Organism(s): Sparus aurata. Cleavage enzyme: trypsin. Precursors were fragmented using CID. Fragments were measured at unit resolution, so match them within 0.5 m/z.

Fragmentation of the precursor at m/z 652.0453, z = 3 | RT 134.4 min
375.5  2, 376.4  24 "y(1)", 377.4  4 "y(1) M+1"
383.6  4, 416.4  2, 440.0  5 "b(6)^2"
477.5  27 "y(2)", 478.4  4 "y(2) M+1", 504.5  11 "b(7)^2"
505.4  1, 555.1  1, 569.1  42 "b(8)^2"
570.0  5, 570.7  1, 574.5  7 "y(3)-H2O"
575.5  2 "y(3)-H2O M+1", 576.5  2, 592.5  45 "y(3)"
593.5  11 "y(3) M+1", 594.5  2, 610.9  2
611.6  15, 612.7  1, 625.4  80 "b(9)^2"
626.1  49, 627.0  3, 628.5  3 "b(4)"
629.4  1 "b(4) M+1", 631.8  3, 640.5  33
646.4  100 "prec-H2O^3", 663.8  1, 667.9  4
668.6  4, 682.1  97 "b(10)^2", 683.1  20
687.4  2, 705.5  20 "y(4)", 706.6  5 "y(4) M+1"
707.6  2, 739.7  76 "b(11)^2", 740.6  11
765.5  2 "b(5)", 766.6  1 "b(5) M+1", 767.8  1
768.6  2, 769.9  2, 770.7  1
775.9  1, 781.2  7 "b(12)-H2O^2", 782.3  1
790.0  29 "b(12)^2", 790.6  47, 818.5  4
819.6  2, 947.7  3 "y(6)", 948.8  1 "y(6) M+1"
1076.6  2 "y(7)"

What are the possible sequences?
1. [TMT6plex]-ADVIHLEELLDTK[TMT6plex] | near certain

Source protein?
Axonemal dynein light intermediate polypeptide 1 (DNALI1, A0A671WG23), residues 94 to 106.

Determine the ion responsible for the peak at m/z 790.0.
m/z 790.0 is labelled b(12)^2, which refers to the first 12 residues (ADVIHLEELLDT), charge 2+.

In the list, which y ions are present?
y1, y2, y3, y4, y6 and y7.